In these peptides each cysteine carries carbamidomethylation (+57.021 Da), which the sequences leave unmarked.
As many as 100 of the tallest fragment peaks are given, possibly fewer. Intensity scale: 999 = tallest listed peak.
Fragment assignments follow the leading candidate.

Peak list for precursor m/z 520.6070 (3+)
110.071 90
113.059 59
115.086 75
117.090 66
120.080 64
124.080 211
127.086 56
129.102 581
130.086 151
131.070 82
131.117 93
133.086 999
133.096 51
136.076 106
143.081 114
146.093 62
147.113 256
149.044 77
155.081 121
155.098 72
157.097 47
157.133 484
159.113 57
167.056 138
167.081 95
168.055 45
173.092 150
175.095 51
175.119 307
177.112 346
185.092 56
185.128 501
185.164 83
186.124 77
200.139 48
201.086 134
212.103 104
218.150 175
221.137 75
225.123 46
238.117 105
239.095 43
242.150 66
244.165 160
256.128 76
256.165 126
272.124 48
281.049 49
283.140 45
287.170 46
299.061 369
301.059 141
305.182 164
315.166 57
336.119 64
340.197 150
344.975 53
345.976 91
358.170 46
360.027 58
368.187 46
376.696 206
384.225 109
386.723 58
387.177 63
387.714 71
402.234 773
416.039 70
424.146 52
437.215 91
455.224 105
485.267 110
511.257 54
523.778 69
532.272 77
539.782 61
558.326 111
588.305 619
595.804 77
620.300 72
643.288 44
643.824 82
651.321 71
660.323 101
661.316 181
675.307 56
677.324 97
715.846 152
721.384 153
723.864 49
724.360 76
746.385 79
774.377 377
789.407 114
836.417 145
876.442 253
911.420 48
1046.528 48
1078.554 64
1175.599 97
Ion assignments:
ion	m/z
y1-H2O	129.102
y1-NH3	130.086
imm(Y)	136.076
y1	147.113
a2	157.133
b2	185.128
y2-H2O	200.139
internal-PGG	212.103
y2	218.150
internal-PSA-H2O	238.117
y5-H2O++	242.150
internal-PSA	256.128
b3	256.165
internal-AAE	272.124
y3-H2O	287.170
y3	305.182
internal-DYG	336.119
internal-PGGK	340.197
internal-GGKD	358.170
y4-H2O	384.225
y4	402.234
internal-PGGKD	455.224
y11++	539.782
y6	558.326
y12++	588.305
y13-H2O++	643.824
y7	721.384
y15++	723.864
y15++ M+1	724.360
y8	836.417
y11	1078.554
y12	1175.599
Proposed sequence: LAAEPGGKDYGVPSAK, 99%
Elemental formula: C69H110N18O23; Calculated monoisotopic mass: 1558.7991 Da; Intensity explained: 42%; Cleavages seen: 12 of 15; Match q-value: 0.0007; Organism: Mycolicibacterium smegmatis; Order not fixed by the main ion series: G6-K8, G11-V12

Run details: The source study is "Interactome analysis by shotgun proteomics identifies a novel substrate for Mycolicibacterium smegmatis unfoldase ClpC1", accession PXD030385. The biological source of the sample is Mycolicibacterium smegmatis MC2 155. Anti-FLAG co-IP, SDS-PAGE, in-gel DTT/iodoacetamide and trypsin digestion, C18 desalting; Ultimate 3000 nano-LC, 150-min gradient, Q Exactive Orbitrap, data-dependent top10 HCD. Recorded for this sample: strain: MC2155; treatment: anti-FLAG co-immunoprecipitation. Proteolytic enzyme: trypsin. The measurements were made on Q Exactive.